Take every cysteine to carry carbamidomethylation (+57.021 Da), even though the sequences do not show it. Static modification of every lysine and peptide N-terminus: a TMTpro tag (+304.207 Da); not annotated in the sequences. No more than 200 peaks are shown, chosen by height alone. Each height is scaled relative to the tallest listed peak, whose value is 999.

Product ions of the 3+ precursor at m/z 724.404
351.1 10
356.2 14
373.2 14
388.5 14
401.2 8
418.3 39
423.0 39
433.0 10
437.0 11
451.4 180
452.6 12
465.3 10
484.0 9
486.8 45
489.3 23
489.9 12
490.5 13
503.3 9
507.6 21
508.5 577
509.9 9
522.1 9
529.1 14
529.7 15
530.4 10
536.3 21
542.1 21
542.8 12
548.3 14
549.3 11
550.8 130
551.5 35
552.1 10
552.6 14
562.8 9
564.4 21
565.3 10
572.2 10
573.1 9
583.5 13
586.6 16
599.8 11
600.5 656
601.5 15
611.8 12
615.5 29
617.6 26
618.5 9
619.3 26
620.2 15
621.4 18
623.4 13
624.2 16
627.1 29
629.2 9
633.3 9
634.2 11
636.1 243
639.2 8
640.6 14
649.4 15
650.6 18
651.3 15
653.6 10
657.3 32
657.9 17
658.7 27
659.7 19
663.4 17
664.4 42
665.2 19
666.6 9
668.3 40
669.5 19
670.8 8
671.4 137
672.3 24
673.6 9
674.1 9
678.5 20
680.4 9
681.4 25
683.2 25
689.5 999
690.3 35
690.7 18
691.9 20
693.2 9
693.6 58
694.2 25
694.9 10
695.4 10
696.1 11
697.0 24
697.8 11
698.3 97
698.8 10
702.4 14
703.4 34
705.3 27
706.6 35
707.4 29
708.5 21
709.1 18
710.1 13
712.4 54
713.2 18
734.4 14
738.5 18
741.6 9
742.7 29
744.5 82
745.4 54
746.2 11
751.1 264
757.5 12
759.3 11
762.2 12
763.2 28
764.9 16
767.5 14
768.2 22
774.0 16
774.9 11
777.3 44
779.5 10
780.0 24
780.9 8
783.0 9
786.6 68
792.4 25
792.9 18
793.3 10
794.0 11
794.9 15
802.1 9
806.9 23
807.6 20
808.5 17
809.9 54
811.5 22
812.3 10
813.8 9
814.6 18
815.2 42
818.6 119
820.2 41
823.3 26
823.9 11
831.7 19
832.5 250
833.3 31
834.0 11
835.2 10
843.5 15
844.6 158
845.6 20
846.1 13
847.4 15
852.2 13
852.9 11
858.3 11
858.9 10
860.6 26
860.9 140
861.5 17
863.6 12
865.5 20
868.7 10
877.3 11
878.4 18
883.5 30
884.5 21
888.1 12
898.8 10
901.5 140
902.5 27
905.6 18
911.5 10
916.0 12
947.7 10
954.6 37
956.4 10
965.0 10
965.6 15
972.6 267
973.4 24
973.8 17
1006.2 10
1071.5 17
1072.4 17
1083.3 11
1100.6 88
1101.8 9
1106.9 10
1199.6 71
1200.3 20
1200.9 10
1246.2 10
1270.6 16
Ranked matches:
1) LAQQVQQVADDYGK [near certain, 99%]
Modifications: only the fixed ones; Molecular formula: C83[13C]14H157N21[15N]4O30; Monoisotopic mass: 2170.1879 Da; Intensity explained: 45%; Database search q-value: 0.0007; Source protein: Probable ATP-dependent RNA helicase DDX17 (Ddx17, Q501J6); Position in protein: 177-190; Organism: Mus musculus; Cleavage: one end was not made by the enzyme; Order not shown by the fragments: Q3-V5, V8-A9
Ion assignments:
* 600.5 = y8^2 or b8^2
* 508.5 = y2
* 972.6 = y6 or b6
* 751.1 = b11^2
* 832.5 = b12^2
* 636.1 = b9^2
* 451.4 = y1
* 844.6 = b5
* 901.5 = y5
* 860.9 = b13^2
* 671.4 = y3
* 550.8 = b7^2
* 1100.6 = b7
* 786.6 = y4
* 664.4 = y9^2
* 418.3 = b1
* 883.5 = y5-H2O
* 902.5 = y5 M+1
* 672.3 = y3 M+1
* 489.3 = b2
* 536.3 = y7^2
* 845.6 = b5 M+1
* 1101.8 = b7 M+1

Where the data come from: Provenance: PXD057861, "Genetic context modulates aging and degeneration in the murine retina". The sample was prepared from Mus musculus. Half retinas extracted in methanol:acetonitrile:water, protein pellets resolubilized, reduced, alkylated, trypsin digested, C18 cleaned, TMTpro 16-plex labelled with pooled carrier; nanoLC 180 min on Orbitrap Eclipse with FAIMS, SPS MS3 real-time search, positive mode. The sample: material: retina; mixed conditions: nine mouse strains at 4, 12 and 18 months, both sexes, plus pooled carrier channel. The proteins were cleaved with trypsin. Instrument and fragmentation method: Orbitrap Eclipse, CID. The fragment scans are low resolution (about ±0.5 m/z).